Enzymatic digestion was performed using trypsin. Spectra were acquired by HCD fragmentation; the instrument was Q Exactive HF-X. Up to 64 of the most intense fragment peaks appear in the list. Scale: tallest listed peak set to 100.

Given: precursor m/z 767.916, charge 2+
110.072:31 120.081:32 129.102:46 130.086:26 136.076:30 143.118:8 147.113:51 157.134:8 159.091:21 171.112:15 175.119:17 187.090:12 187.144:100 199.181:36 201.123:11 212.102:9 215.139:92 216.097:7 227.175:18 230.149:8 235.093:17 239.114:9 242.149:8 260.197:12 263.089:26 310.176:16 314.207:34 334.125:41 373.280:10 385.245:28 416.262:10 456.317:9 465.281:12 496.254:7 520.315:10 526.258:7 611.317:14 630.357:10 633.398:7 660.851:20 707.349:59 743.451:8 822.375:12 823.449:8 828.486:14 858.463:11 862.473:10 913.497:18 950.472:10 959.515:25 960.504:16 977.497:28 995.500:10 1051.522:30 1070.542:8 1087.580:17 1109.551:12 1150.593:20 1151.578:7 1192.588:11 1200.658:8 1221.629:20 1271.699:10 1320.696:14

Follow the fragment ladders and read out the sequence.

Given a precursor m/z of 767.916 and a charge of 2+, the neutral mass equals 1533.817 Da.

y ladder as read from the C-terminus, with water plus a proton (19.018) as the base:
y1 147.113: +128.095 = K
y2 310.176: +163.063 = Y
y3 496.254: +186.078 = W
y5 707.349: +211.095 = tentatively N + P, order unknown
y6 822.375: +115.026 = D
y7 950.472: +128.097 = K
y8 1051.522: +101.050 = T
y9 1150.593: +99.071 = V
y10 1221.629: +71.036 = A
y11 1320.696: +99.067 = V
Last y -> MH+ (whole peptide): 214.13 = tentatively L/I + T, order unknown

Beginning at a proton (1.007), read the b ions from the N-terminus:
b2 215.139: +214.132 = tentatively L/I + T, order unknown
b3 314.207: +99.068 = V
b4 385.245: +71.038 = A
b? 828.486: +443.241 = a gap of unknown composition

Sequence with mass gaps: [214.132]VAVTKD[211.095]WYK.

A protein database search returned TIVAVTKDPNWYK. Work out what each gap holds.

TI weighs 214.132, for the gap of 214.132.
PN weighs 211.096, for the gap of 211.095.
Calculated mass 1533.819 Da; observed 1533.817 Da.

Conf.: very high
Fragment annotation: 187.144 (a2); 215.139 (b2); 707.349 (y5); 147.113 (y1); 129.102 (y1-H2O); 314.207 (b3); 136.076 (immonium Y); 1051.522 (y8); 385.245 (b4); 130.086 (y1-NH3); 159.091 (immonium W); 660.851 (y11 2+); 1150.593 (y9); 1221.629 (y10); 310.176 (y2); 171.112 (int VA); 1320.696 (y11); 828.486 (b8); 611.317 (y10 2+); 822.375 (y6); 201.123 (int VT); 950.472 (y7); 212.102 (int PN); 143.118 (int VA-CO); 230.149 (int TK); 526.258 (y8 2+); 496.254 (y3)